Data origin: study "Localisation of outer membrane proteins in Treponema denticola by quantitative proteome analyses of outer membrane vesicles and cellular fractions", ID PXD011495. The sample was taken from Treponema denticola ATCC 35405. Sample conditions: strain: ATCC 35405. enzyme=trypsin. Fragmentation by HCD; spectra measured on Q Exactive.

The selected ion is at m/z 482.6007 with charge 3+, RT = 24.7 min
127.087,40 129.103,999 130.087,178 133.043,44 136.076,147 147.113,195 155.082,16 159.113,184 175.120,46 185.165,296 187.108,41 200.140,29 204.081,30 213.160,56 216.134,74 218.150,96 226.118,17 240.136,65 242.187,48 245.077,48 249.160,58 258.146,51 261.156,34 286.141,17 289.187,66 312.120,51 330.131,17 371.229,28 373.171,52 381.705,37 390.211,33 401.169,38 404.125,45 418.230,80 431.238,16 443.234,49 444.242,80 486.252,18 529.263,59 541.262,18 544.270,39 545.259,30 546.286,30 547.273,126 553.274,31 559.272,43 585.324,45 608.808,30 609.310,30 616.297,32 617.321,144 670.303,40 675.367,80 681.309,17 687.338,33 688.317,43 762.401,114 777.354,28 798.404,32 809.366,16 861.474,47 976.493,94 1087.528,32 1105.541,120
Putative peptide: VLKEDVSKEEAAK - 99%
Calculated mass: 1444.7773 Da
Mass error: +2.0 ppm
Bonds covered: 11 of 12
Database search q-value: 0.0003
Taxon: Treponema denticola
Neutral mass: 1444.780 Da
Explained peaks: y1-18 129.103 | y1-17 130.087 | y1 147.113 | int. VS-28 159.113 | a2 185.165 | int. VS 187.108 | y2-18 200.140 | b2 213.160 | int. SK 216.134 | y2 218.150 | int. KE-18 240.136 | int. LK 242.187 | int. ED 245.077 | int. KE 258.146 | y3 289.187 | int. EEA-18 312.120 | int. EEA 330.131 | int. LKE 371.229 | int. KED 373.171 | y7^2 381.705 | int. EEAA 401.169 | y4 418.230 | y8^2 431.238 | int. VSKE 444.242 | y5-18 529.263 | y10-18^2 544.270 | y5 547.273 | y10^2 553.274 | b5 585.324 | y11-17^2 608.808 | y11-17^2 isotope 609.310 | y11^2 617.321 | y6 675.367 | y7 762.401 | y8 861.474 | y9 976.493 | y10-18 1087.528 | y10 1105.541